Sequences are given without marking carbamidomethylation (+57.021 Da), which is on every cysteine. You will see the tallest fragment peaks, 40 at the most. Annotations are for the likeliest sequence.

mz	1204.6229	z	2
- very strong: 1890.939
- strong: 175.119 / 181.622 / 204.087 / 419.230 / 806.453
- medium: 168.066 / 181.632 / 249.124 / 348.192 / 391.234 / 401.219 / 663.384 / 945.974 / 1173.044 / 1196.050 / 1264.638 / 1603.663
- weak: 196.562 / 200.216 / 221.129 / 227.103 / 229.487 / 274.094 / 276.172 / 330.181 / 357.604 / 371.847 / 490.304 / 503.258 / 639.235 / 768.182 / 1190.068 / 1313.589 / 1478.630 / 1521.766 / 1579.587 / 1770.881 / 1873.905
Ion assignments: 175.119 = y1; 221.129 = a2; 249.124 = b2; 330.181 = b3-H2O; 348.192 = b3; 391.234 = a4; 401.219 = b4-H2O; 419.230 = b4; 663.384 = y5; 945.974 = y17++; 1264.638 = y10; 1521.766 = y13; 1873.905 = y17-NH3; 1890.939 = y17
Putative peptide: TFVAVPASNSGLCIVNDELFVR
Conf.: 90%
Lower-ranked matches: none
Chemical formula: C107H170N28O33S
Precursor error: +4.4 ppm
Matched intensity: 50%
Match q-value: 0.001

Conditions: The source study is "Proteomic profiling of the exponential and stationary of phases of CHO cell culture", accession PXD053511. Sample from Cricetulus griseus. Sample conditions: strain: CHO-K1GS (non-antibody producing); material: cell pellet; medium: CD FortiCHO with 4 mM L-glutamine; treatment: cycloheximide before harvest; dose: 100 µg/ml for 5 min; time: 96 h (exponential phase). Digestion enzyme: trypsin. Fragment spectra were generated by HCD and measured on Orbitrap Eclipse.